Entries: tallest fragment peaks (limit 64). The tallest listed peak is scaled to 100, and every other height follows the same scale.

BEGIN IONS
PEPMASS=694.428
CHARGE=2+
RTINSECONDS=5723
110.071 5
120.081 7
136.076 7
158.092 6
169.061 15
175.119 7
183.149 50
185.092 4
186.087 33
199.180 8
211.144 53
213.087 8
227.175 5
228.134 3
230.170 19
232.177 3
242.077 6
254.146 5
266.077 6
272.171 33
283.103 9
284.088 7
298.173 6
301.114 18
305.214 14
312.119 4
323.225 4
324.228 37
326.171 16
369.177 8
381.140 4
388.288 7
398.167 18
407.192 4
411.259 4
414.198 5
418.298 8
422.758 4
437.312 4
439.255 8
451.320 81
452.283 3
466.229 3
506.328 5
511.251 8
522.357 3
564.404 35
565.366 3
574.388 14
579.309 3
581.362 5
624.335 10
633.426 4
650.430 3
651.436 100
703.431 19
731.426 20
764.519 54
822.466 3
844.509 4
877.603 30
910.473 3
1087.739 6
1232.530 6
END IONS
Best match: NADPILISLK(tmtpro)
Probability correct: 99%
Intensity explained: 72%
Bonds covered: 8 of 9
Precursor neutral mass: 1386.841 Da
Peaks accounted for: 158.092 = a2+, 169.061 = b2-NH3+, 183.149 = int(PI-CO), 185.092 = int(DP-CO), 186.087 = b2+, 199.180 = int(IL-CO), 211.144 = int(PI), 213.087 = int(DP), 227.175 = int(IL), 283.103 = b3-H2O+, 284.088 = b3-NH3+, 301.114 = b3+, 305.214 = tag ion, 324.228 = int(PIL), 326.171 = int(DPI), 381.140 = b4-NH3+, 398.167 = b4+, 437.312 = int(PILI), 439.255 = int(DPIL), 451.320 = y1+, 511.251 = b5+, 564.404 = y2+, 624.335 = b6+, 633.426 = y3-H2O+, 651.436 = y3+, 764.519 = y4+, 877.603 = y5+, 1087.739 = y7+

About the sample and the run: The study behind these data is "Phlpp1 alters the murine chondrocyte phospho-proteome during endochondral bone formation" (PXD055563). Species sampled: Mus musculus. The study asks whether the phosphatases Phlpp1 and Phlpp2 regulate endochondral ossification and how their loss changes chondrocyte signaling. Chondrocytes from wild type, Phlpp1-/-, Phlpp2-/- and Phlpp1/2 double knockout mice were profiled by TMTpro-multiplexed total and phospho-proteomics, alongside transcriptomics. Recorded for this sample: material: chondrocytes; extract: total protein (unenriched); fraction: 04. The peptides come from proteins digested with trypsin. The data come from Orbitrap Fusion Lumos.